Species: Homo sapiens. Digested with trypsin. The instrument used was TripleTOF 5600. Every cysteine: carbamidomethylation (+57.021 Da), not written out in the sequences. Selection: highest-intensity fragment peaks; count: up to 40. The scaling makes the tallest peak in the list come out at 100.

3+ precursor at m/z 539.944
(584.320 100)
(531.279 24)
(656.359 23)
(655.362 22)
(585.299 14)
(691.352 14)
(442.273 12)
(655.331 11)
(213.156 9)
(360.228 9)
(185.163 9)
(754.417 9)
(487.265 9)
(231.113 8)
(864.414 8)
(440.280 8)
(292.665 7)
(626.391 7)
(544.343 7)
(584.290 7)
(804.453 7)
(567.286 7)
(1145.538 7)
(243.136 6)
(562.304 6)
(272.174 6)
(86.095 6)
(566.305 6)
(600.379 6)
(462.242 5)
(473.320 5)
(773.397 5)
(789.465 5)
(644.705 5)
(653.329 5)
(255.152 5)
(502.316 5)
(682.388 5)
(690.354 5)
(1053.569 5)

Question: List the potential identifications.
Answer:
- LVFLACCVAPTNPR 99%

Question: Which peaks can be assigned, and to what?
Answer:
86.095  Imm-L/I
185.163  a(2)
213.156  b(2)
272.174  y(2)
292.665  y(5)++
360.228  b(3)
473.320  b(4)
487.265  y(4)
544.343  b(5)
566.305  y(5)-H2O
567.286  y(5)-NH3
584.320  y(5)
655.362  y(6)
754.417  y(7)
864.414  b(7)
1145.538  y(10)

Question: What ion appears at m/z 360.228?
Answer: For m/z 360.228, the assignment is b(3): the first 3 residues (LVF), charge 1+.

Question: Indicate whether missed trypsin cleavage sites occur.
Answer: None.

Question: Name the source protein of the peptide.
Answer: DNA replication licensing factor MCM6 (MCM6, Q14566), residues 296 to 309.

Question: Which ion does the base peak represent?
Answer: It is y(5) at m/z 584.320: the last 5 residues (PTNPR), charge 1+.